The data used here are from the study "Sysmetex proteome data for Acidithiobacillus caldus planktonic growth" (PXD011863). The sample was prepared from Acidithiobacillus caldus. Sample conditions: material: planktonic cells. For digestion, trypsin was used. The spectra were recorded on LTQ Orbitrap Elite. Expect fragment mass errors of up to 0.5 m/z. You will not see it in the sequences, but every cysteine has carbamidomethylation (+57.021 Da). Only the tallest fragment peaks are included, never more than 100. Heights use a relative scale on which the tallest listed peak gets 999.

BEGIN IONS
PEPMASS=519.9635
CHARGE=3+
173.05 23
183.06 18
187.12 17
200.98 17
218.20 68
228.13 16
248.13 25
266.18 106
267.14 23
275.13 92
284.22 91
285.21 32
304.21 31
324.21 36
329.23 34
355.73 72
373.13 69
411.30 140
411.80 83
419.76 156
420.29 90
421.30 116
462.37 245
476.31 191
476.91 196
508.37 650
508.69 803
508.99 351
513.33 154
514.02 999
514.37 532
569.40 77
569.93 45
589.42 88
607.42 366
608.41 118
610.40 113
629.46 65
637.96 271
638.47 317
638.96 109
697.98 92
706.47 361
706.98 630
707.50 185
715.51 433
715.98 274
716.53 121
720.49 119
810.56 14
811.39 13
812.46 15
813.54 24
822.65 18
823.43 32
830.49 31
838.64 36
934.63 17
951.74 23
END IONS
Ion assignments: 284.22 = y2 +HK; 421.30 = y3 +H; 607.42 = y4 +W; 304.21 = y4²⁺; 720.49 = y5 +L; 715.51 = y11²⁺; 838.64 = b7; 951.74 = b8 +L; 476.31 = b8²⁺; 569.40 = b9²⁺ +W; 706.47 = b11²⁺ +HH; 266.18 = y2-H2O; 589.42 = y4-H2O; 514.02 = precursor-H2O³⁺; 608.41 = y4 iso1
Plausible peptides: {"KRIPTNQLWHHK": 0.99}
Calculated mass: 1556.8688 Da | Precursor error: -0.1 ppm | Explained intensity: 33% | Precursor neutral mass: 1556.869 Da